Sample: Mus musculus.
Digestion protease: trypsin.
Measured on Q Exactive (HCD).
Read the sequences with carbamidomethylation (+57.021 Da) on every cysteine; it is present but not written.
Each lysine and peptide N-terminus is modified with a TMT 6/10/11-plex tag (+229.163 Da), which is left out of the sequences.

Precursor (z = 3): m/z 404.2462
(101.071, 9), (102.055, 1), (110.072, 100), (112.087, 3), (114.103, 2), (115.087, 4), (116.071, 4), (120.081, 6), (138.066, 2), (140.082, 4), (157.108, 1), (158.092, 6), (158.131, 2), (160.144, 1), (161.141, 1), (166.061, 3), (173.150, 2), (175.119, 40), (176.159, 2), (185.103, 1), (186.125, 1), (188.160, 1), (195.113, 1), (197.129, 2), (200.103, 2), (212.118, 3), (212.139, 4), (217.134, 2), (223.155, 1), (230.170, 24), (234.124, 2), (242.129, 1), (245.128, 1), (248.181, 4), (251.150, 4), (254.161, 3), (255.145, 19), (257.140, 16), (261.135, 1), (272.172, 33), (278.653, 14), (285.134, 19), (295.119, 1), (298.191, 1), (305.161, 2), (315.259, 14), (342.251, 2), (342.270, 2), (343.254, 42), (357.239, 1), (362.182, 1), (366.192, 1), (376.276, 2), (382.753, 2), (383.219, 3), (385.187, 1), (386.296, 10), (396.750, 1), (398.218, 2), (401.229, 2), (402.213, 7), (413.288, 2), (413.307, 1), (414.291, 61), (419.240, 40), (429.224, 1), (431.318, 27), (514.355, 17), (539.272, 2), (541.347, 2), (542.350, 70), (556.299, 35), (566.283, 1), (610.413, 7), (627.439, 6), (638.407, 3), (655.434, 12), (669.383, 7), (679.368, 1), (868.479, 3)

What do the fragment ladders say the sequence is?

Precursor at m/z 404.2462 and 3+, hence neutral mass 1209.717 Da.

Start at 19.018 (water plus a proton) and follow the y series from the C-terminus:
y1 175.119: +156.101 = R
y2 272.172: +97.053 = P
y3 419.240: +147.068 = F
y4 556.299: +137.059 = H
y5 669.383: +113.084 = L/I
y7 868.479: +199.096 = a mass that would fit A + Q
Going from the last y ion to the whole peptide (MH+): 342.25 = L/I with the terminal +229.16

b ions in order from the N-terminus, measured from a proton (1.007):
b1 343.254: +342.247 = L/I with the terminal +229.16
b2 414.291: +71.037 = A
b3 542.350: +128.059 = Q
b4 655.434: +113.084 = L/I

Calculated mass 1209.719 Da; matched peptide LAQIHFPR. The mass differences alone cannot distinguish L from I.

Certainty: 0.99
Annotation:
- y_1+, 175.119
- y_2+, 272.172
- y_3+, 419.240
- y_4+, 556.299
- y_4++, 278.653
- y_5+, 669.383
- y_7+, 868.479
- b_1+, 343.254
- b_2+, 414.291
- b_3+, 542.350
- b_4+, 655.434
- b_5++, 396.750
- y_1-H2O+, 157.108
- y_1-NH3+, 158.092
- y_2-H2O+, 254.161
- y_2-NH3+, 255.145
- y_3-H2O+, 401.229
- y_3-NH3+, 402.213
- y_4-NH3+, 539.272
- b_4-NH3+, 638.407
- a_1+, 315.259
- a_2+, 386.296
- a_3+, 514.355
- a_4+, 627.439
- internal AQ, 200.103
- internal FP-CO, 217.134
- internal IH-CO, 223.155
- internal FP, 245.128
- internal IH, 251.150
- internal HF-CO, 257.140
- internal HF, 285.134
- internal IHF, 398.218
- immonium Q, 101.071
- immonium H, 110.072
- immonium R-NH3, 112.087
- immonium F, 120.081
- cleaved tag, 230.170